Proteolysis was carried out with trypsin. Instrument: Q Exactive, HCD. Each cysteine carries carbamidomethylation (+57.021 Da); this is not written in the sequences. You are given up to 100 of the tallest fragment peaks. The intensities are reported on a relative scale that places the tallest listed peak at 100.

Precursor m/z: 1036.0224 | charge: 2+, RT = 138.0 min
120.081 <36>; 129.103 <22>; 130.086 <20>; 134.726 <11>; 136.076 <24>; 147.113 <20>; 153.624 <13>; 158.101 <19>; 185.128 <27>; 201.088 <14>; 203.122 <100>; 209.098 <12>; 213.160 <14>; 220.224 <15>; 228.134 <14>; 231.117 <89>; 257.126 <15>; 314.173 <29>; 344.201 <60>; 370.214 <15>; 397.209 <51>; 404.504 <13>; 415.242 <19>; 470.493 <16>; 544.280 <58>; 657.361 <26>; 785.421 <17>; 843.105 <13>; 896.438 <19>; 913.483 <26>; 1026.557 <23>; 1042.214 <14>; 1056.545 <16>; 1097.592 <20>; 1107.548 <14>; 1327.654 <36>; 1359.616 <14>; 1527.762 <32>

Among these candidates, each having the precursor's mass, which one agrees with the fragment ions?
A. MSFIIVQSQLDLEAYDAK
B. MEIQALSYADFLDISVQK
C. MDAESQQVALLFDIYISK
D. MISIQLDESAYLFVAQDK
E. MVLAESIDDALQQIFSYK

E, MVLAESIDDALQQIFSYK.

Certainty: confident
Explained peaks: 120.081 -> imm(F) | 129.103 -> y1-H2O+ | 130.086 -> y1-NH3+ | 136.076 -> imm(Y) | 147.113 -> y1+ | 185.128 -> int(LA) | 201.088 -> int(AE) | 203.122 -> a2+ | 213.160 -> int(VL) | 231.117 -> b2+ | 257.126 -> int(QQ) | 314.173 -> int(LAE) | 344.201 -> b3+ | 397.209 -> y3+ | 415.242 -> b4+ | 544.280 -> b5+ | 657.361 -> y5+ | 785.421 -> y6+ | 913.483 -> y7+ | 1026.557 -> y8+ | 1097.592 -> y9+ | 1327.654 -> y11+ | 1527.762 -> b14+